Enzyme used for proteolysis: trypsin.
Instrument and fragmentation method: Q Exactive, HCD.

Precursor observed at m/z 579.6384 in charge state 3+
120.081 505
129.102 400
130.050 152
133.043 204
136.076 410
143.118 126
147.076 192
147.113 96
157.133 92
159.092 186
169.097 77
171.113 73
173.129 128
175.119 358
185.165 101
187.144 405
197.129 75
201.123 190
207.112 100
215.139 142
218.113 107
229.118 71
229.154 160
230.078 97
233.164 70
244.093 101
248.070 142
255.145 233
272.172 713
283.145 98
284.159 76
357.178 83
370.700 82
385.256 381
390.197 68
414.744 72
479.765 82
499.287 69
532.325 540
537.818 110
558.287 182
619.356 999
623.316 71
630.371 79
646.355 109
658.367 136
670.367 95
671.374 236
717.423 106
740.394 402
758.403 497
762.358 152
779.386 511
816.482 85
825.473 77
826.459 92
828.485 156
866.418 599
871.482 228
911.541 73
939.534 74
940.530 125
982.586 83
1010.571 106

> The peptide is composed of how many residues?
The peptide is 15 residues long.

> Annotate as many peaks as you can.
| m/z | ion |
|---|---|
| 175.119 | y1 |
| 272.172 | y2 |
| 385.256 | y3 |
| 532.325 | y4 |
| 619.356 | y5 |
| 779.386 | y6 |
| 390.197 | y6++ |
| 866.418 | y7 |
| 558.287 | b5 |
| 671.374 | b6 |
| 758.403 | b7 |
| 871.482 | b8 |
| 479.765 | b9++ |
| 255.145 | y2-NH3 |
| 762.358 | y6-NH3 |
| 740.394 | b7-H2O |
| 370.700 | b7-H2O++ |
| 173.129 | int. LS-CO |
| 201.123 | int. LS |
| 229.118 | int. DL |
| 248.070 | int. SC[Carbamidomethyl] |
| 120.081 | imm. F |
| 133.043 | imm. C(cam) |

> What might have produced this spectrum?
KLNSDLSLSC[Carbamidomethyl]SFIPR - high

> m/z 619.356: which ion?
You are looking at y5 at m/z 619.356, which corresponds to the last 5 residues (SFIPR), charge 1+.